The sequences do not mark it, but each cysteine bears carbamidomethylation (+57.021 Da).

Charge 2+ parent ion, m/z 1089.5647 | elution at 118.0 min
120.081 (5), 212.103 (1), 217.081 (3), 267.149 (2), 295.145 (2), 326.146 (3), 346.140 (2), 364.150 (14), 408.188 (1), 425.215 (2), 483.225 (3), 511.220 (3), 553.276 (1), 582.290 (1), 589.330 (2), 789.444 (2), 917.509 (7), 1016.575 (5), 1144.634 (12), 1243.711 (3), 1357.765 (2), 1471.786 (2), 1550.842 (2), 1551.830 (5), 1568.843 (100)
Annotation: y_5 589.330 | y_7 +SL 789.444 | y_8 +Q 917.509 | y_9 +V 1016.575 | y_10 +Q 1144.634 | y_11 +V 1243.711 | y_13 +NN 1471.786 | y_14 +P 1568.843 | b_2 +TD 217.081 | b_3 +F 364.150 | b_4 +F 511.220 | y_14-H2O 1550.842 | y_14-NH3 1551.830 | b_3-H2O 346.140 | a_4 483.225 | internal PN 212.103 | internal FF-CO 267.149 | internal FF 295.145 | internal PNN 326.146 | internal VPNN 425.215 | internal PNNVQ 553.276 | imm. F 120.081
Proposed sequence: TDFFVPNNVQVQSLTEAIR - 99%
PTMs: none; Chemical formula: C97H152N26O31; Precursor mass error: +1.5 ppm; Intensity explained: 98%; Backbone bonds with an ion: 11 of 18; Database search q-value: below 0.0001

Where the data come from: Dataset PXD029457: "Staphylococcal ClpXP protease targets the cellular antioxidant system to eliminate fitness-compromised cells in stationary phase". The material is from Staphylococcus aureus. Cleaved with trypsin. The measurements were made on Orbitrap Fusion Lumos.